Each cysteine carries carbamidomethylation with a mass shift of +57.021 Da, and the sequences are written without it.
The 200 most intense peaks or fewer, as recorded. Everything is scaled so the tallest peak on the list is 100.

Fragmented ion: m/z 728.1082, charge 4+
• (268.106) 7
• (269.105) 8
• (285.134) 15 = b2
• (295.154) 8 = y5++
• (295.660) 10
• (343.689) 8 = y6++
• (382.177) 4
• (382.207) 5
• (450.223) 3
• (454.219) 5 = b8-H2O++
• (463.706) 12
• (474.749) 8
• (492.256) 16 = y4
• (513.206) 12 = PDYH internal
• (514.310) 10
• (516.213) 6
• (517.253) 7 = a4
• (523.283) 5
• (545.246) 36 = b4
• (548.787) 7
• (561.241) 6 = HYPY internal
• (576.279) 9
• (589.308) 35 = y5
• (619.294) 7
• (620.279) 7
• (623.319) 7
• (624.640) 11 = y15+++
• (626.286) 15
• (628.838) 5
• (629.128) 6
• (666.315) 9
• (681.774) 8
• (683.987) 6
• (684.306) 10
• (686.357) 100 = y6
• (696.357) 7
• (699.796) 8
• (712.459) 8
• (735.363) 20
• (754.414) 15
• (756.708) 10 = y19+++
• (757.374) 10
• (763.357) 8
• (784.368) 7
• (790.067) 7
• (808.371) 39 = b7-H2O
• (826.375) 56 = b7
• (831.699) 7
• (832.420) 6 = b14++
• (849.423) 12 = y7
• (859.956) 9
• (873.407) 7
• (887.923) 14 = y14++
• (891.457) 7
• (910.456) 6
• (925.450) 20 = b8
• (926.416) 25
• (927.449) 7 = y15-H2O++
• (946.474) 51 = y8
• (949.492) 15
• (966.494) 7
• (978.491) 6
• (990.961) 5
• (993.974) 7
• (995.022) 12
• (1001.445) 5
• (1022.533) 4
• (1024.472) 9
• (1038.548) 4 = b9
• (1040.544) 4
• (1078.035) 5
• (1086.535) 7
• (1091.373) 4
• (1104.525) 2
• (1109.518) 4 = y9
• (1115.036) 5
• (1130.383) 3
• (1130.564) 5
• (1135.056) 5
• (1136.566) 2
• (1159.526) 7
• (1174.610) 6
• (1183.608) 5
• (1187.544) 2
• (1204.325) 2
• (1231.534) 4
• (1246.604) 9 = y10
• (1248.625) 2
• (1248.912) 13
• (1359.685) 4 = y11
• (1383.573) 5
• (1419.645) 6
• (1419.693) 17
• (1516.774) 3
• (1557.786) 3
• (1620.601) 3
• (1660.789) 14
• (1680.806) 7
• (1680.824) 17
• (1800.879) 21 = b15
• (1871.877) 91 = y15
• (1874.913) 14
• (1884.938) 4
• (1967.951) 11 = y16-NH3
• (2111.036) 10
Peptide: FHPYPPSVLPDYHLHYPYPPPYGR
How sure: 99%
Other contenders: nothing close
PTMs: none
Precursor mass error: -3.0 ppm
Bond coverage: 15 of 23
Observed mass: 2908.404 Da
Order not shown by the fragments: F1-H2, P3-Y4, P6-S7, D11-H13, P21-R24

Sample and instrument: Source organism: Mus musculus. The sample: material: sperm from caudal epididymis; time: 8 weeks old; multiplexed genotypes: Tmem232 knockout and wild type. Digestion was done with trypsin. Spectrometer: timsTOF Pro. The peak lists were processed by MaxQuant, which moves fragments of known charge to their 1+ m/z.